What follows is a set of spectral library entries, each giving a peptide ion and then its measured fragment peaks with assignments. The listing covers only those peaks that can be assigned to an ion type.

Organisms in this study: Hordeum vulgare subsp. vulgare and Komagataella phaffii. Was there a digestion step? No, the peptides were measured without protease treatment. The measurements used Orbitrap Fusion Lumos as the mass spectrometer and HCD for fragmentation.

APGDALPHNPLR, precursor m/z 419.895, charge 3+
[110.071, 35] "immonium H";[141.102, 26] "a2";[155.081, 10] "internal-PG";[169.097, 11] "b2";[175.119, 18] "y1";[235.119, 22] "internal-PH"
[244.093, 16] "internal-GDA";[318.683, 20] "y5^2+";[341.146, 16] "b4";[367.209, 61] "y6^2+";[385.256, 33] "y3";[396.216, 32] "y11^3+"
[454.230, 13] "internal-PGDAL";[499.300, 36] "y4";[545.295, 20] "y10^2+";[551.282, 12] "internal-PGDALP";[636.359, 20] "y5";[733.412, 100] "y6"
Probability: 0.99

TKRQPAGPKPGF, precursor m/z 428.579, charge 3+
[101.071, 21] "immonium Q";[120.081, 61] "immonium F";[226.120, 23] "internal-PAG";[283.178, 56] "internal-GPK";[320.162, 100] "y3";[482.789, 33] "b9^2+"
[514.313, 40] "b4";[527.792, 32] "y10^2+";[545.312, 24] "y5";[591.842, 29] "y11^2+";[602.335, 93] "y6";[673.368, 31] "y7"
[739.426, 22] "b7"
Probability: 0.99

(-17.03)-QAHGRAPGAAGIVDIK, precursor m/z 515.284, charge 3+
[110.071, 22] "immonium H";[129.102, 41] "y1-18";[130.086, 21] "y1-17";[147.113, 45] "y1";[155.081, 9] "a2";[260.197, 70] "y2"
[302.652, 8] "b6^2+";[320.137, 13] "b3";[375.225, 9] "y3";[379.690, 25] "b8^2+";[415.209, 32] "b9^2+";[450.728, 25] "b10^2+"
[479.238, 100] "b11^2+";[535.780, 39] "b12^2+";[604.297, 13] "b6";[612.858, 25] "y13^2+";[642.828, 45] "b14^2+";[644.399, 15] "y6"
[829.412, 22] "b9";[900.446, 12] "b10";[957.468, 55] "b11";[1070.551, 13] "b12"
Probability: 0.99